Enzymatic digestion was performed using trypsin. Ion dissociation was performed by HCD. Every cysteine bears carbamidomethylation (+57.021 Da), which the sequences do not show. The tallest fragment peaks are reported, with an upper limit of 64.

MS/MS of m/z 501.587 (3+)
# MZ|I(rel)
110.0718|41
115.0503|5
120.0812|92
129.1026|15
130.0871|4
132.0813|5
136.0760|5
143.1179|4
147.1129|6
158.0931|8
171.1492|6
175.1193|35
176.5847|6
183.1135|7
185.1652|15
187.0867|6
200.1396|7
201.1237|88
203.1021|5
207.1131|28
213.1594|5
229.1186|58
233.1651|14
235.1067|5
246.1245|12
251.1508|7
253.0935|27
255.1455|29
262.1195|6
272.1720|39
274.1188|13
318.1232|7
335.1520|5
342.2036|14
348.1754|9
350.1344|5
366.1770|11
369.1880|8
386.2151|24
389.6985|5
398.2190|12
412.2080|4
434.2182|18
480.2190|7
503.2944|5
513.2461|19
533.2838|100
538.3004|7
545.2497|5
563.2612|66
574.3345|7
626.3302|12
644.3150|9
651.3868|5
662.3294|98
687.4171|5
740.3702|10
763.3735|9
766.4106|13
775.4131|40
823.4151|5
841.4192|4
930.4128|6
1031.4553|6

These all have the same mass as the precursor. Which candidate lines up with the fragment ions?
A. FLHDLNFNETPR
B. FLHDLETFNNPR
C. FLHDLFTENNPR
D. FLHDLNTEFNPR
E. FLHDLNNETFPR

D, sequence FLHDLNTEFNPR.

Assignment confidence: near certain, 99%
Interpreted peaks: 110.0718: imm. H | 120.0812: imm. F | 158.0931: y1-NH3 | 175.1193: y1 | 201.1237: internal DL-CO | 229.1186: internal DL | 233.1651: a2 | 251.1508: internal LH | 253.0935: internal HD | 255.1455: y2-NH3 | 262.1195: internal FN | 272.1720: y2 | 366.1770: internal LHD | 369.1880: y3-NH3 | 386.2151: y3 | 398.2190: b3 | 412.2080: b7-H2O^2 | 480.2190: internal HDLN | 513.2461: b4 | 533.2838: y4 | 626.3302: b5 | 644.3150: y5-H2O | 662.3294: y5 | 740.3702: b6 | 763.3735: y6 | 823.4151: b7-H2O | 841.4192: b7